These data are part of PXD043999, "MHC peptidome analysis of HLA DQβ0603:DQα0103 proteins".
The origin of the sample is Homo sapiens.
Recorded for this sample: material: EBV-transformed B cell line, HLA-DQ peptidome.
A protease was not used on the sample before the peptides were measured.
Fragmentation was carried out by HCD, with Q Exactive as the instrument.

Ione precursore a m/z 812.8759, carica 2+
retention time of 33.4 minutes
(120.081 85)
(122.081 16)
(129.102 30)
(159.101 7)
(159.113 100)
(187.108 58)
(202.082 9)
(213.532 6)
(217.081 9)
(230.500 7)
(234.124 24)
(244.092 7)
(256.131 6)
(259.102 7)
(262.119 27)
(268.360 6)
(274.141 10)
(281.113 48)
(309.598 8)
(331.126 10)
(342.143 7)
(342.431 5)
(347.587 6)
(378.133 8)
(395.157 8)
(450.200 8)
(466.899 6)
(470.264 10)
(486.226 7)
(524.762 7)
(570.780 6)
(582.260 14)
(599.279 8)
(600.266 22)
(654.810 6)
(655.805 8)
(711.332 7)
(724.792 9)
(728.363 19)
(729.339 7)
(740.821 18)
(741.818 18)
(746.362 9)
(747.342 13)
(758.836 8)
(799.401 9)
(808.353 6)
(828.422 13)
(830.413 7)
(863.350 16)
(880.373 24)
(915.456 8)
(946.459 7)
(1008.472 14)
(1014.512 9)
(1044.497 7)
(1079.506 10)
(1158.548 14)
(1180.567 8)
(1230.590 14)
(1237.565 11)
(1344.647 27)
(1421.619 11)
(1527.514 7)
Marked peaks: y2 281.11, y3 395.16, y8 880.37, y9 1008.47, y10 1079.51, y11 1180.57, y12 1237.57, b2 187.11, b3 274.14, b11 1014.51, b13 1230.59, b14 1344.65, b15++ 746.36, y3-NH3 378.13, y8-NH3 863.35, y11-NH3++ 582.26, y14-NH3 1421.62, b3-H2O 256.13, b7-H2O 599.28, b7-NH3 600.27, b8-NH3 728.36, a2 159.11, internal SN 202.08, internal SE 217.08, internal NF-CO 234.12, internal EN 244.09, internal NF 262.12, internal SEN 331.13, imm F 120.08
Candidate: SVSNGTAKPATSENFD
Posterior probability: 0.99
PTMs: none
Chemical formula: C67H105N19O28
Theoretical neutral mass: 1623.7376 Da
Mass error: -0.2 ppm
Share of listed intensity explained: 66%
Bonds covered: 11 of 15
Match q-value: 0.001
Protein: Transmembrane protein 87B (TMEM87B, Q96K49)
Residues: 494-509
Order not fixed by the main ion series: S1-V2, P9-T11, S12-E13